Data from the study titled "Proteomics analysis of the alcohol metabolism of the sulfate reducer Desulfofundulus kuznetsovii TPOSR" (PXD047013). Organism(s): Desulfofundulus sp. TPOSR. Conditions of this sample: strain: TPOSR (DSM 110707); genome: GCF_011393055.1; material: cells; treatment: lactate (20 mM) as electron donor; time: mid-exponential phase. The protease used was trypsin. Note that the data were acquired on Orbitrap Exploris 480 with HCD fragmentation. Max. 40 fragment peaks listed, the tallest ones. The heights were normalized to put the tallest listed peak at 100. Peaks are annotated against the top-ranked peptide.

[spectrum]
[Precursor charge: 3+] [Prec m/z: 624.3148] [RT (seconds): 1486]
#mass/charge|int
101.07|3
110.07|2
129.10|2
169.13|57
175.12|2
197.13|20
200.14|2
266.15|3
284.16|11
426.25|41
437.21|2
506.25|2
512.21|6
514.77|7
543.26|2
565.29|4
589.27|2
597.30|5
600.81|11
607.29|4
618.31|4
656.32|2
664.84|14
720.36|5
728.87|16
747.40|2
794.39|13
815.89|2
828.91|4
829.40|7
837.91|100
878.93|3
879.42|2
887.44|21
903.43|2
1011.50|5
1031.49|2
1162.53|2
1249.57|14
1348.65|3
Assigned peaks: [(175.12, "y(1)+"), (426.25, "y(4)+"), (514.77, "y(9)++"), (565.29, "y(10)++"), (600.81, "y(11)++"), (664.84, "y(12)++"), (728.87, "y(13)++"), (794.39, "y(14)++"), (837.91, "y(15)++"), (887.44, "y(16)++"), (197.13, "b(2)+"), (284.16, "b(3)+"), (543.26, "b(5)+"), (1011.50, "y(9)-NH3+"), (506.25, "y(9)-NH3++"), (656.32, "y(12)-NH3++"), (720.36, "y(13)-NH3++"), (828.91, "y(15)-H2O++"), (829.40, "y(15)-NH3++"), (878.93, "y(16)-NH3++"), (266.15, "b(3)-H2O+"), (169.13, "a(2)+"), (618.31, "parent-H2O+++"), (101.07, "imm(Q)")]
Candidate: PVSMQQATPSRFDGPPR [almost certain]
Modifications: none; Calculated monoisotopic mass: 1869.9156 Da; Precursor mass error: +3.7 ppm; Share of listed intensity explained: 87%; Bond coverage: 10 of 16